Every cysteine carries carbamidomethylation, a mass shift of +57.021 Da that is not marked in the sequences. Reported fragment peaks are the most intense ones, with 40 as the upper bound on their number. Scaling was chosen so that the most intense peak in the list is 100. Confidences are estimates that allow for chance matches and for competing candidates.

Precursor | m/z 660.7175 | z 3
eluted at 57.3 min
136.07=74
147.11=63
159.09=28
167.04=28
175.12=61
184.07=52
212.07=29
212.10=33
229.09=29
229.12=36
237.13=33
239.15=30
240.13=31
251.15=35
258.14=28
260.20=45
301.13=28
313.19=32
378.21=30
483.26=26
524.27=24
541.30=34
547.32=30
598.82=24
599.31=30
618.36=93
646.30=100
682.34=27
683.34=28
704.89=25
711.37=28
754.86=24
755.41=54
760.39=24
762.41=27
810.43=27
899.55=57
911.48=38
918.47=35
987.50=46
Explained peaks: 147.11 is y1 | 899.55 is y8 | 260.20 is y2 | 541.30 is b10 2+ | 313.19 is internal VNV | 240.13 is b2-NH3 | 239.15 is b2-H2O | 483.26 is b9-NH3 2+ | 704.89 is b13 2+ | 598.82 is b11 2+
Top candidate: KQGVKEPNTVDIVNVVLK (probable, 90%)
Elemental formula: C88H154N24O27 | Theoretical neutral mass: 1979.1415 Da | Mass error: -5.5 ppm | Explained intensity: 24% | Bonds covered: 5 of 17 | Protein: Xaa-Pro aminopeptidase (pepP, A0A0K2GFL6) | Residues: 80-97 | Organism: Nitrospira moscoviensis | Observed mass: 1979.131 Da | Order not fixed by the main ion series: K1-V10, I12-V13, N14-V16

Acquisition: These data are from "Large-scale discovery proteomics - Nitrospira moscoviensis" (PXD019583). The sample material stems from Nitrospira moscoviensis. Proteolysis was carried out with trypsin. Mass spectrometer used: Q Exactive.